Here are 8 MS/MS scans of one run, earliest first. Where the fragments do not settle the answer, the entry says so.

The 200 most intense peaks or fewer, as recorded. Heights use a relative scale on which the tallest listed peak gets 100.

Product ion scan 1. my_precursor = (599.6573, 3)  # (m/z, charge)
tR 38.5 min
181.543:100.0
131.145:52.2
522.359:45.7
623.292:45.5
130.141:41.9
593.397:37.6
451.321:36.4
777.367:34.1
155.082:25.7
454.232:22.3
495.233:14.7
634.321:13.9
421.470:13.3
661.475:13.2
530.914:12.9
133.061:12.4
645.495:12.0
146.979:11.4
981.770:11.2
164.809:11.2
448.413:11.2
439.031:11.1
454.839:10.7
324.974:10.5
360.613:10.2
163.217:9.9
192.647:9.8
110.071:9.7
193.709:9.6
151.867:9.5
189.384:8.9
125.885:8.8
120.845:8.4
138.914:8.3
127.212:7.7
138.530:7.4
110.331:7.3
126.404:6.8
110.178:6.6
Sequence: HTQGAQPGLADQAAK[+304.2071]
Confidence: fairly confident
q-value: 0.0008
From protein: SRC kinase signaling inhibitor 1 (Srcin1, Q9QWI6)
Measured neutral mass: 1795.950 Da
Residues whose order the peaks leave open: H1-A5, P7-G8, L9-Q12
Fragment ions:
- y1, 451.321
- y2, 522.359
- y3, 593.397
- b5, 495.233
- b6, 623.292
- b8, 777.367
- internal PGLAD, 454.232
- immonium H, 110.071
- tag reporter, 130.141
- tag reporter, 131.145

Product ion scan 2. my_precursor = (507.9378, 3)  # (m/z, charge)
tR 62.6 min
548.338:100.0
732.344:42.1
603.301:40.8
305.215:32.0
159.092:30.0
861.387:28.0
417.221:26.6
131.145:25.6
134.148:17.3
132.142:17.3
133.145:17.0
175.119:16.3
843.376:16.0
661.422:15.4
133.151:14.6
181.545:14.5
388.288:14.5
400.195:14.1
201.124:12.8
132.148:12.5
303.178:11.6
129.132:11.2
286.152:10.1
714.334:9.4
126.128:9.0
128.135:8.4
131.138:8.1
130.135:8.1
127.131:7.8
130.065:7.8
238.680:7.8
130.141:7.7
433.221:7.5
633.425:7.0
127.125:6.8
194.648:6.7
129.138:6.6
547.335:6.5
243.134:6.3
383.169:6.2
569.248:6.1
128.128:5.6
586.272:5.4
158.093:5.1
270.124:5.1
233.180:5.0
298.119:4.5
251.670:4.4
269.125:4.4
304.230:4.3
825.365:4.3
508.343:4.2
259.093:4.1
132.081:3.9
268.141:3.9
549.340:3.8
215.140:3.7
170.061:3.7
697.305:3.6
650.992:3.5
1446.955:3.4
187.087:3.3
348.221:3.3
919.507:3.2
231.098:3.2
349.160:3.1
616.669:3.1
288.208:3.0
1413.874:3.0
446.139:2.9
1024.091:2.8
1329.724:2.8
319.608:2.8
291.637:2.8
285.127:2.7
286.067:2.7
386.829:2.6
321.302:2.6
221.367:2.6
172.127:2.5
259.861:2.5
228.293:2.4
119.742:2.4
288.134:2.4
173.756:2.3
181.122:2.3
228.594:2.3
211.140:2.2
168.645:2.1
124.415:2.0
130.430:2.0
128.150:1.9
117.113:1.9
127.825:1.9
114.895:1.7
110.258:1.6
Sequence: K[+304.2071]DLEEWNQR
Confidence: fairly confident
Other contenders: [+304.2071]-KDLEEWNQR (doubtful)
These differ only in where the modification sits.
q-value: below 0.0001
From protein: Clathrin light chain B (Cltb, Q6IRU5)
Measured neutral mass: 1520.792 Da
Residues whose order the peaks leave open: K1-D2
Fragment ions, assuming the first:
- y1, 175.119
- y2, 303.178
- y3, 417.221
- y4, 603.301
- y5, 732.344
- y6, 861.387
- b2, 548.338
- b3, 661.422
- b5, 919.507
- y1-NH3, 158.093
- y2-NH3, 286.152
- y3-NH3, 400.195
- y4-NH3, 586.272
- y5-H2O, 714.334
- y6-H2O, 843.376
- a3, 633.425
- internal LE-CO, 215.140
- internal EE-CO, 231.098
- internal LE, 243.134
- internal EE, 259.093
- immonium W, 159.092
- tag ion, 305.215
- tag reporter, 126.128
- tag reporter, 127.125
- tag reporter, 127.131
- tag reporter, 128.128
- tag reporter, 128.135
- tag reporter, 129.132
- tag reporter, 129.138
- tag reporter, 130.135
- tag reporter, 130.141
- tag reporter, 131.138
- tag reporter, 131.145
- tag reporter, 132.142
- tag reporter, 132.148
- tag reporter, 133.145
- tag reporter, 133.151
- tag reporter, 134.148
- b2 isotope, 549.340

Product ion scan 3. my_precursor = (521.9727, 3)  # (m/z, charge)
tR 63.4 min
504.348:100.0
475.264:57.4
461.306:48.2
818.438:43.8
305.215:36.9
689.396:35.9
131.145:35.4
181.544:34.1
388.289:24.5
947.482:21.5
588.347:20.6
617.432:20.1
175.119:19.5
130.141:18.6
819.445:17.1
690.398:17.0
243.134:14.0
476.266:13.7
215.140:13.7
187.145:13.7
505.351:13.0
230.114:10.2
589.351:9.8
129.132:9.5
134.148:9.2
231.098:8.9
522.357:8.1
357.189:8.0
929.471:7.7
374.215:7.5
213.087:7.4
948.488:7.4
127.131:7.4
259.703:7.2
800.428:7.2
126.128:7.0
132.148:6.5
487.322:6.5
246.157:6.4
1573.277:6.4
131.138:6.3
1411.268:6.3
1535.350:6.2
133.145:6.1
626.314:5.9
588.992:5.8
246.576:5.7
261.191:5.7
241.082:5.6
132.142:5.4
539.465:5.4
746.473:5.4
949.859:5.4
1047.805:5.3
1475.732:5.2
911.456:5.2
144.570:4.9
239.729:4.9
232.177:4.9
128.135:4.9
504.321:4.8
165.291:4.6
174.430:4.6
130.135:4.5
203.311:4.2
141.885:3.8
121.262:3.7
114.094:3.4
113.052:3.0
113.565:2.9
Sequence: AK[+304.2071]LEETITQAR
Confidence: confident
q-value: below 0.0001
From protein: Voltage-dependent calcium channel subunit alpha-2/delta-1 (Cacna2d1, O08532)
Measured neutral mass: 1562.896 Da
Residues whose order the peaks leave open: A1-K2
Fragment ions:
- y1, 175.119
- y2, 246.157
- y3, 374.215
- y4, 475.264
- y5, 588.347
- y6, 689.396
- y7, 818.438
- y8, 947.482
- b2, 504.348
- b3, 617.432
- b4, 746.473
- y3-NH3, 357.189
- y7-H2O, 800.428
- y8-H2O, 929.471
- b2-NH3, 487.322
- internal TI-CO, 187.145
- internal ET-H2O, 213.087
- internal TI, 215.140
- internal TQ, 230.114
- internal ET, 231.098
- internal LE, 243.134
- tag ion, 305.215
- tag reporter, 126.128
- tag reporter, 127.131
- tag reporter, 128.135
- tag reporter, 129.132
- tag reporter, 130.135
- tag reporter, 130.141
- tag reporter, 131.138
- tag reporter, 131.145
- tag reporter, 132.142
- tag reporter, 132.148
- tag reporter, 133.145
- tag reporter, 134.148
- y4 isotope, 476.266
- b2 isotope, 505.351
- y5 isotope, 589.351
- y6 isotope, 690.398
- y7 isotope, 819.445
- y8 isotope, 948.488

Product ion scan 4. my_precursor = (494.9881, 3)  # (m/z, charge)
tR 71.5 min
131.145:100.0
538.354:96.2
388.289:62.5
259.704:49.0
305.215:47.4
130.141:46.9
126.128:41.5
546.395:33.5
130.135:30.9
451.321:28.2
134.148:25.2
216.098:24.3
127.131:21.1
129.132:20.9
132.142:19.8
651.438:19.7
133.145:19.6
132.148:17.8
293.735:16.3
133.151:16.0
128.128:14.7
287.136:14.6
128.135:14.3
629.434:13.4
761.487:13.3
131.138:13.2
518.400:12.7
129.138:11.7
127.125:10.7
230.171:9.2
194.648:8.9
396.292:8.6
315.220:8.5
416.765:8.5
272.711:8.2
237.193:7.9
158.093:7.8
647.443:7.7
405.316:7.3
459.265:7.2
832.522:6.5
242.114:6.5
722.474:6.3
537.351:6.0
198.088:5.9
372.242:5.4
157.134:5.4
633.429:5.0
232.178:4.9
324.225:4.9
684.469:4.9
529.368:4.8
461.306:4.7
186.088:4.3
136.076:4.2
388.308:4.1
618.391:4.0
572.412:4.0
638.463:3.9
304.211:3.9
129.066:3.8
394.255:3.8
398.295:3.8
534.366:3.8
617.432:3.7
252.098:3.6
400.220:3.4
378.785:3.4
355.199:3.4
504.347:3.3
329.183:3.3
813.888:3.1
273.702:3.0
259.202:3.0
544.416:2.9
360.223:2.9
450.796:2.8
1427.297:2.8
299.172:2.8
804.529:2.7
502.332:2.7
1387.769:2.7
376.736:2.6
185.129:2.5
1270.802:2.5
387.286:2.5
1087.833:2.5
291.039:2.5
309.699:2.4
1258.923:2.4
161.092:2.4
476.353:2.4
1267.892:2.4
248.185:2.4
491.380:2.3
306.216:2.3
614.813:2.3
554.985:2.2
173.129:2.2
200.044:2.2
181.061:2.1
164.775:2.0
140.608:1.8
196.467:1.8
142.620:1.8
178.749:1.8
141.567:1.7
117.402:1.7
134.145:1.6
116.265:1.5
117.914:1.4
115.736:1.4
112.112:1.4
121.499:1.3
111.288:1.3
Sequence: K[+304.2071]LTNALSK[+304.2071]
Confidence: fairly confident
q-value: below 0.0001
From protein: Dystrobrevin alpha (Dtna, Q9D2N4)
Measured neutral mass: 1481.942 Da
Residues whose order the peaks leave open: K1-L2
Fragment ions:
- y1, 451.321
- y2, 538.354
- y3, 651.438
- y4, 722.474
- b2, 546.395
- b2++, 273.702
- b3, 647.443
- b3++, 324.225
- b4, 761.487
- b5, 832.522
- b5++, 416.765
- y3-H2O, 633.429
- b2-NH3, 529.368
- b3-H2O, 629.434
- b3-H2O++, 315.220
- b4-H2O++, 372.242
- a1, 405.316
- a2, 518.400
- a5, 804.529
- internal TNA, 287.136
- internal NAL, 299.172
- internal LTN, 329.183
- internal LTNA, 400.220
- tag ion, 305.215
- tag reporter, 126.128
- tag reporter, 127.125
- tag reporter, 127.131
- tag reporter, 128.128
- tag reporter, 128.135
- tag reporter, 129.132
- tag reporter, 129.138
- tag reporter, 130.135
- tag reporter, 130.141
- tag reporter, 131.138
- tag reporter, 131.145
- tag reporter, 132.142
- tag reporter, 132.148
- tag reporter, 133.145
- tag reporter, 133.151
- tag reporter, 134.145
- tag reporter, 134.148
- tag ion isotope, 306.216

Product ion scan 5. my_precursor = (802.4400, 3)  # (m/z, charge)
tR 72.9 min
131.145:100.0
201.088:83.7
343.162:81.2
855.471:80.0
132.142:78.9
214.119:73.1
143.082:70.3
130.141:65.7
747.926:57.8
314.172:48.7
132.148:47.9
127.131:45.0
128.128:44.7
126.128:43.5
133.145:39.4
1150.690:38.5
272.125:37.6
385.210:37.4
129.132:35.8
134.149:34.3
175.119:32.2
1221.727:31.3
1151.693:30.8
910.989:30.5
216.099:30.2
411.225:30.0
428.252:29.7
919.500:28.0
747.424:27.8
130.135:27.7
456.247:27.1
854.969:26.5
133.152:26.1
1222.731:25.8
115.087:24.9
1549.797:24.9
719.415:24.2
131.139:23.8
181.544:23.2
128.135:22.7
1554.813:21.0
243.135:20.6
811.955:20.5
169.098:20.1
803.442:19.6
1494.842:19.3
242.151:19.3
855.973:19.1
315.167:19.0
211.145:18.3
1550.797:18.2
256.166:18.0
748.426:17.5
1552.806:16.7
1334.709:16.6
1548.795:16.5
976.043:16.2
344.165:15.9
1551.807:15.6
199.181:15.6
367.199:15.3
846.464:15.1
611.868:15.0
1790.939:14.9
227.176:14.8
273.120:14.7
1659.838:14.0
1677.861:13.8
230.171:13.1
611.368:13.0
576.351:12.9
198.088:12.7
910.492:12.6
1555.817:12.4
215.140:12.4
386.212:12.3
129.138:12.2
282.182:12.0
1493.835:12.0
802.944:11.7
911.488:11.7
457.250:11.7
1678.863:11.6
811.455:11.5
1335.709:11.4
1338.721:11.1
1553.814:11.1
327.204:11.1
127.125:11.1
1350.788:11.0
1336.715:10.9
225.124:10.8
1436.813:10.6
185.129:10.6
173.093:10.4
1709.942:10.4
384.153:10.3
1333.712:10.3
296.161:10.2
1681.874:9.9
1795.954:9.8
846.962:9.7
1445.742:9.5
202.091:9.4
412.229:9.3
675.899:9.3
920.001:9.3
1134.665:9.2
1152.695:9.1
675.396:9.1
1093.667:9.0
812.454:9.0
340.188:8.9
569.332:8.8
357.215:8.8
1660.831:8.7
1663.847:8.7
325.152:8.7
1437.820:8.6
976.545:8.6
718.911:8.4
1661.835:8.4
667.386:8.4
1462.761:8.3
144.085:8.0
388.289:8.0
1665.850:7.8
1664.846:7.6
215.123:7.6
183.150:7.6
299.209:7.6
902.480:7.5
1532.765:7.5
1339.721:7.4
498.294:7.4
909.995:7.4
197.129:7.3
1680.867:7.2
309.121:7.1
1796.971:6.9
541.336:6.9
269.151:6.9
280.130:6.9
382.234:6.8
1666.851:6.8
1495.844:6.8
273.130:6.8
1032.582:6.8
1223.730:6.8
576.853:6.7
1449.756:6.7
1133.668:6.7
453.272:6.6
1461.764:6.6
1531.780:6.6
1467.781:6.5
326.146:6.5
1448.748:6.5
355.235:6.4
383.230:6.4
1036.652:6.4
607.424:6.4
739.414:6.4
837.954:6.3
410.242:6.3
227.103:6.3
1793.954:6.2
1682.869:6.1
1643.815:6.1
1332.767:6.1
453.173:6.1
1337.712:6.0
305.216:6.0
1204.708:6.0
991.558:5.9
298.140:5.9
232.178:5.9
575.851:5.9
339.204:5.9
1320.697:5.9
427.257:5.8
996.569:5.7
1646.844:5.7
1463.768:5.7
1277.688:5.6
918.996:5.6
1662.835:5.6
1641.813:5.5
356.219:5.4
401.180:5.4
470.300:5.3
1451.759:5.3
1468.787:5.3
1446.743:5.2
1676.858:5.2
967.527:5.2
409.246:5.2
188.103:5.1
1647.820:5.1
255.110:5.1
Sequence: AAAELLQSQGSQAGGSQTLK[+304.2071]R
Confidence: confident
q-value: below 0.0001
From protein: Septin-6 (Septin6, Q9R1T4)
Measured neutral mass: 2404.298 Da
Residues whose order the peaks leave open: S16-L19
Fragment ions:
- y1, 175.119
- y2, 607.424
- y6, 1036.652
- y7, 1093.667
- y8, 1150.690
- y8++, 575.851
- y9, 1221.727
- y9++, 611.368
- y10++, 675.396
- y11, 1436.813
- y11++, 718.911
- y12, 1493.835
- y12++, 747.424
- y13++, 811.455
- y14++, 854.969
- y15++, 918.996
- b2, 143.082
- b3, 214.119
- b4, 343.162
- b5, 456.247
- b6, 569.332
- y8-NH3, 1133.668
- y9-NH3, 1204.708
- y10-NH3, 1332.767
- y14-NH3++, 846.464
- y15-H2O++, 909.995
- y15-NH3++, 910.492
- b4-H2O, 325.152
- a2, 115.087
- a4, 315.167
- a5, 428.252
- a6, 541.336
- internal SQG-H2O, 255.110
- internal AAE, 272.125
- internal SQG, 273.120
- internal AEL-H2O, 296.161
- internal AEL, 314.172
- internal LLQ, 355.235
- internal ELL, 356.219
- internal AAEL, 385.210
- internal QSQG, 401.180
- internal AELL, 427.257
- tag ion, 305.216
- tag reporter, 126.128
- tag reporter, 127.125
- tag reporter, 127.131
- tag reporter, 128.128
- tag reporter, 128.135
- tag reporter, 129.132
- tag reporter, 129.138
- tag reporter, 130.135
- tag reporter, 130.141
- tag reporter, 131.139
- tag reporter, 131.145
- tag reporter, 132.142
- tag reporter, 132.148
- tag reporter, 133.145
- tag reporter, 133.152
- tag reporter, 134.149
- b2 isotope, 144.085
- b3 isotope, 215.123
- internal AAE isotope, 273.130
- b4 isotope, 344.165
- internal AAEL isotope, 386.212
- b5 isotope, 457.250
- y9++ isotope, 611.868
- y10++ isotope, 675.899
- y13++ isotope, 811.955
- y13++ 2nd isotope, 812.454
- y14-NH3++ isotope, 846.962
- y8-NH3 isotope, 1134.665
- y8 isotope, 1151.693
- y8 2nd isotope, 1152.695
- y9 isotope, 1222.731
- y9 2nd isotope, 1223.730
- y11 isotope, 1437.820
- y12 isotope, 1494.842
- y12 2nd isotope, 1495.844

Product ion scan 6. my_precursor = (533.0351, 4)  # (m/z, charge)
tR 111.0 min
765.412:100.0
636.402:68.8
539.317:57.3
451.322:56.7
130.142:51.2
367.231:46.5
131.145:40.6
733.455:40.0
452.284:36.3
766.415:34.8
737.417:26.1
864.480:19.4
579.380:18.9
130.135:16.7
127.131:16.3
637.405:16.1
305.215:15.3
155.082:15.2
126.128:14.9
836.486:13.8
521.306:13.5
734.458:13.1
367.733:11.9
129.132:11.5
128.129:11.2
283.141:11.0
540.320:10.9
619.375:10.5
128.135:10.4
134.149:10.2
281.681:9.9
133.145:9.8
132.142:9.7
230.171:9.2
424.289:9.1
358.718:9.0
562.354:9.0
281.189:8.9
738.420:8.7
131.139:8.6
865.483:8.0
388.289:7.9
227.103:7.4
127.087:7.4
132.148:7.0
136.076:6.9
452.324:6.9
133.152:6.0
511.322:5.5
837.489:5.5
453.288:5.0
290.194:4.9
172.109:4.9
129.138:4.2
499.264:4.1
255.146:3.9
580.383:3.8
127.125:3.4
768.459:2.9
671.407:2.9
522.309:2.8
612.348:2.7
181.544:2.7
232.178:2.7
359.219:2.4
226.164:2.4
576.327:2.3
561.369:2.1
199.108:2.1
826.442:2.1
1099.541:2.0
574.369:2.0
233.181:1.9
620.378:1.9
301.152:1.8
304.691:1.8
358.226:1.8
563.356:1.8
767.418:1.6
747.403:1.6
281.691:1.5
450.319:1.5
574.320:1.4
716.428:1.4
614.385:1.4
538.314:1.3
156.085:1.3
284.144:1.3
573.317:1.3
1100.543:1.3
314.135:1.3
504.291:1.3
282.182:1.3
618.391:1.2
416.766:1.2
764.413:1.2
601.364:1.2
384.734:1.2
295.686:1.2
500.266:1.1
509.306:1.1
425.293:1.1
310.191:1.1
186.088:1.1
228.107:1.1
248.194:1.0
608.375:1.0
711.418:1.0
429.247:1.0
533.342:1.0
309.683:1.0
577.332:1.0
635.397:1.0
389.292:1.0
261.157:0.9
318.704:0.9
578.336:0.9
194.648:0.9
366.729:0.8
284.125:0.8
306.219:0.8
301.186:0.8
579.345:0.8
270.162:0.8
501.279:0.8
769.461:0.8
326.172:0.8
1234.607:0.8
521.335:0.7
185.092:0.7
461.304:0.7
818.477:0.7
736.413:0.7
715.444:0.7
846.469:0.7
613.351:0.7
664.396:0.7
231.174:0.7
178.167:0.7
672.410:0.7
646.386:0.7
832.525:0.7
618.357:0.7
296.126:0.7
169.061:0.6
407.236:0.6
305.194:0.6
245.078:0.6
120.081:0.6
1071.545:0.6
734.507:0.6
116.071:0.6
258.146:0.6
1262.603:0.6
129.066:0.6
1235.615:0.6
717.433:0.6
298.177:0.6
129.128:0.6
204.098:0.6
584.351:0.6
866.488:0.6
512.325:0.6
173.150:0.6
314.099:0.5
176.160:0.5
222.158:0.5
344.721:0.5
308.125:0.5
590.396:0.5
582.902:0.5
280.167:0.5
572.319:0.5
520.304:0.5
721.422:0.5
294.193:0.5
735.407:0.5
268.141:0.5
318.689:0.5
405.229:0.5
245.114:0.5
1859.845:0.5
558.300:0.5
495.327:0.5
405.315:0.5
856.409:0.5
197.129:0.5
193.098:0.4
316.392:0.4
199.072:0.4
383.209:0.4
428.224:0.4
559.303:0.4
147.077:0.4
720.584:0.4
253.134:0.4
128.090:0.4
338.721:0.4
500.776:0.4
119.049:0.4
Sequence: AGRVDLVDESGYVPGYK[+304.2071]
Confidence: fairly confident
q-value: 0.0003
From protein: Tubulin polymerization-promoting protein (Tppp, Q7TQD2)
Measured neutral mass: 2128.111 Da
Residues whose order the peaks leave open: A1-D5, E9-G11
Fragment ions:
- y1, 451.322
- y1++, 226.164
- y2, 614.385
- y3, 671.407
- y4, 768.459
- y4++, 384.734
- b5, 499.264
- b6, 612.348
- b7, 711.418
- b8, 826.442
- b11, 1099.541
- b12, 1262.603
- b3-NH3, 268.141
- a6, 584.351
- a11, 1071.545
- a12, 1234.607
- immonium Y, 136.076
- tag ion, 305.215
- tag reporter, 126.128
- tag reporter, 127.125
- tag reporter, 127.131
- tag reporter, 128.129
- tag reporter, 128.135
- tag reporter, 129.128
- tag reporter, 129.132
- tag reporter, 129.138
- tag reporter, 130.135
- tag reporter, 130.142
- tag reporter, 131.139
- tag reporter, 131.145
- tag reporter, 132.142
- tag reporter, 132.148
- tag reporter, 133.145
- tag reporter, 133.152
- tag reporter, 134.149
- tag ion isotope, 306.219
- y1 isotope, 452.324
- b5 isotope, 500.266
- b6 isotope, 613.351
- y3 isotope, 672.410
- y4 isotope, 769.461
- b11 isotope, 1100.543
- a12 isotope, 1235.615

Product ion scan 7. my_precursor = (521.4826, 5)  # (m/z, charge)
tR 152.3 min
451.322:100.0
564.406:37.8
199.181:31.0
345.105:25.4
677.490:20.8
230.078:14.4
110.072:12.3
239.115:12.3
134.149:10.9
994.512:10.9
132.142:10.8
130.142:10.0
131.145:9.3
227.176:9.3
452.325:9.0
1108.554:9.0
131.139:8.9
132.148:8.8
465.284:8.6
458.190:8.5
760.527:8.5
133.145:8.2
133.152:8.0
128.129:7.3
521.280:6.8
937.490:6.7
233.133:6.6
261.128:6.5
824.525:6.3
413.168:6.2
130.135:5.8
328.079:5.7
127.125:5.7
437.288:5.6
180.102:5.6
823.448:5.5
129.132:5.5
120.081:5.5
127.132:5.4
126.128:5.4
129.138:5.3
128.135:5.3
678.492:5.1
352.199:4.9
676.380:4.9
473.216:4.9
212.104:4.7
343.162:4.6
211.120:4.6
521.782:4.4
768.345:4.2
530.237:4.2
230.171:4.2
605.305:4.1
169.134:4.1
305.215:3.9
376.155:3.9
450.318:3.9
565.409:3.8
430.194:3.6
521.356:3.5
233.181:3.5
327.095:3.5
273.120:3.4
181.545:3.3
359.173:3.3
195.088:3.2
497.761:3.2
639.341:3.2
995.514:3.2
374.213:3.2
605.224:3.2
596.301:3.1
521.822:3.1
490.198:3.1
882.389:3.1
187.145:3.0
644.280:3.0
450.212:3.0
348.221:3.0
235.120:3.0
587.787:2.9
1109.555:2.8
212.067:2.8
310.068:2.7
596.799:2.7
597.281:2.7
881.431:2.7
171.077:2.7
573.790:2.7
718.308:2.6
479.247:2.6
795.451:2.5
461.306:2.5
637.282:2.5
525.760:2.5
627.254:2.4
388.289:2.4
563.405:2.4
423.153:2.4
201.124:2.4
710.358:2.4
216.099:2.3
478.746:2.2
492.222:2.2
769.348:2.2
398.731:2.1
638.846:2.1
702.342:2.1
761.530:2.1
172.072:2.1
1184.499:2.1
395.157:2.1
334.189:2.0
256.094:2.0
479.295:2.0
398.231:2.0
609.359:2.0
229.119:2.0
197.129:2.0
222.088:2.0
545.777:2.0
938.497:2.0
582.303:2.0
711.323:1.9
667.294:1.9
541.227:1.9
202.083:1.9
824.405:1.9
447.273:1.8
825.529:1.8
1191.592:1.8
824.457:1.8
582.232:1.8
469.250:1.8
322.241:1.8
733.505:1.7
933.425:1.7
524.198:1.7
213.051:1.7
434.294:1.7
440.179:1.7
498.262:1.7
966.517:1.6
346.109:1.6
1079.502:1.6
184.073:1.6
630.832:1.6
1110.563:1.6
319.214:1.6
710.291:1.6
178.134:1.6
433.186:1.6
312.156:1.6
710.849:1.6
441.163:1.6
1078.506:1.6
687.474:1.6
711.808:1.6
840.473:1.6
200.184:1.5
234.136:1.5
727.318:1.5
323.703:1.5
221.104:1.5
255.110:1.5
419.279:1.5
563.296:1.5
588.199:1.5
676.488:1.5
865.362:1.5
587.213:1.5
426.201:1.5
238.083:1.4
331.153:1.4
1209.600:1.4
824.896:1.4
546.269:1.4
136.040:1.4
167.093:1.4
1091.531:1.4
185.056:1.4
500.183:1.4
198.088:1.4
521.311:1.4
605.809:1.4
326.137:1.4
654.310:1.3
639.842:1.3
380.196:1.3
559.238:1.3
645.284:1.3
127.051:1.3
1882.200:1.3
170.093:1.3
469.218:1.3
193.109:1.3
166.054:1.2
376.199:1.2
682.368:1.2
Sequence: IITHPNFNGNTLDNDIM[+15.9949]LIK[+304.2071]
Confidence: confident
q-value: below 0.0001
From protein: Trypsin (P00761)
Measured neutral mass: 2602.377 Da
Residues whose order the peaks leave open: T3-H4, P5-N6, L12-I16
Fragment ions:
- y1, 451.322
- y2, 564.406
- y3, 677.490
- y4, 824.525
- b2, 227.176
- b4, 465.284
- b6, 676.380
- b7, 823.448
- b8, 937.490
- b8++, 469.250
- b9, 994.512
- b9++, 497.761
- b10, 1108.554
- b11, 1209.600
- b11++, 605.305
- y1-NH3, 434.294
- y4-CH4SO, 760.527
- b4-H2O, 447.273
- b10-NH3, 1091.531
- b10-H2O++, 545.777
- b10-NH3++, 546.269
- b11-H2O, 1191.592
- b11-H2O++, 596.301
- b13-H2O++, 710.358
- b13-NH3++, 710.849
- b15-H2O++, 824.896
- b16-H2O++, 881.431
- a2, 199.181
- a4, 437.288
- a7, 795.451
- a9, 966.517
- internal NG, 172.072
- internal NT-H2O, 198.088
- internal LD-CO, 201.124
- internal DN-CO, 202.083
- internal TH-CO, 211.120
- internal PN, 212.104
- internal NT, 216.099
- internal TH-H2O, 221.104
- internal LD, 229.119
- internal DN, 230.078
- internal IM[+15.9949]-CO, 233.133
- internal HP, 235.120
- internal TH, 239.115
- internal GNT-H2O, 255.110
- internal IM[+15.9949], 261.128
- internal GNT, 273.120
- internal ITH-H2O, 334.189
- internal LDN, 343.162
- internal DND, 345.105
- internal ITH, 352.199
- internal PNF, 359.173
- internal IM[+15.9949]L, 374.213
- internal DIM[+15.9949], 376.155
- internal NFNG, 433.186
- internal THPN, 450.212
- internal LDND, 458.190
- internal PNFN, 473.216
- internal NDIM[+15.9949], 490.198
- internal PNFNG, 530.237
- internal PNFNGN, 644.280
- immonium H, 110.072
- immonium F, 120.081
- tag ion, 305.215
- tag reporter, 126.128
- tag reporter, 127.125
- tag reporter, 127.132
- tag reporter, 128.129
- tag reporter, 128.135
- tag reporter, 129.132
- tag reporter, 129.138
- tag reporter, 130.135
- tag reporter, 130.142
- tag reporter, 131.139
- tag reporter, 131.145
- tag reporter, 132.142
- tag reporter, 132.148
- tag reporter, 133.145
- tag reporter, 133.152
- tag reporter, 134.149
- a2 isotope, 200.184
- internal IM[+15.9949]-CO isotope, 234.136
- internal DND isotope, 346.109
- y1 isotope, 452.325
- b9++ isotope, 498.262
- y2 isotope, 565.409
- b11-H2O++ isotope, 596.799
- b11++ isotope, 605.809
- internal PNFNGN isotope, 645.284
- y3 isotope, 678.492
- y4-CH4SO isotope, 761.530
- b7 isotope, 824.457
- y4 isotope, 825.529
- b8 isotope, 938.497
- b9 isotope, 995.514
- b10 isotope, 1109.555
- b10 2nd isotope, 1110.563

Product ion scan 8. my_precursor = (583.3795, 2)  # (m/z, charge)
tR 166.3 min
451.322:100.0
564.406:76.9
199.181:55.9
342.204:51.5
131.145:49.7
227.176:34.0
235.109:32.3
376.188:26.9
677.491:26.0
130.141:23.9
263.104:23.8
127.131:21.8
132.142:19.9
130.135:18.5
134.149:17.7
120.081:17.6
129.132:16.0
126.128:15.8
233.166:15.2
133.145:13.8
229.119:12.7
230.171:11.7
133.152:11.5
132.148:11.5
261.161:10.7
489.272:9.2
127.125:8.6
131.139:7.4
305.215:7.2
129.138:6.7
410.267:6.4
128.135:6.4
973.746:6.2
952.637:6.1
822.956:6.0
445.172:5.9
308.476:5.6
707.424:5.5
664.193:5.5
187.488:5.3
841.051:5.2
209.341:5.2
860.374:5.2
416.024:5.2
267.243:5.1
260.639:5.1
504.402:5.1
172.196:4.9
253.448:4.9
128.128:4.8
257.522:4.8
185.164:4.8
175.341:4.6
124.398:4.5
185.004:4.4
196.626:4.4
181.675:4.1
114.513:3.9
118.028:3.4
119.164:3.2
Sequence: LLDFLIK[+304.2071]
Confidence: doubtful
Other contenders: LLDFILK[+304.2071] (doubtful); IIDFIIK[+304.2071] (doubtful)
The I/L forms fit the peaks equally well.
Measured neutral mass: 1164.744 Da
Fragment ions, assuming the first:
- y1, 451.322
- y2, 564.406
- y3, 677.491
- b2, 227.176
- b3, 342.204
- b4, 489.272
- a2, 199.181
- internal LD, 229.119
- internal FL-CO, 233.166
- internal DF-CO, 235.109
- internal FL, 261.161
- internal DF, 263.104
- internal LDF, 376.188
- immonium F, 120.081
- tag ion, 305.215
- tag reporter, 126.128
- tag reporter, 127.125
- tag reporter, 127.131
- tag reporter, 128.128
- tag reporter, 128.135
- tag reporter, 129.132
- tag reporter, 129.138
- tag reporter, 130.135
- tag reporter, 130.141
- tag reporter, 131.139
- tag reporter, 131.145
- tag reporter, 132.142
- tag reporter, 132.148
- tag reporter, 133.145
- tag reporter, 133.152
- tag reporter, 134.149

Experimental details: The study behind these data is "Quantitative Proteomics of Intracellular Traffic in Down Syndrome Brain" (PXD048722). The sample comes from Mus musculus. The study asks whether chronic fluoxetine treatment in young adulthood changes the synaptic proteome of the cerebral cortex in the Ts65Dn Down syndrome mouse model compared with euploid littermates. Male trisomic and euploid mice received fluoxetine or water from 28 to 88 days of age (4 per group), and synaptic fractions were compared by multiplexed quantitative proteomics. Sample conditions: strain: Ts65Dn x B6C3F1 offspring; material: cerebral cortex synaptic fraction; extract: Triton-insoluble synaptic fraction. Digestion protease: trypsin. Note that the instrument was Orbitrap Fusion.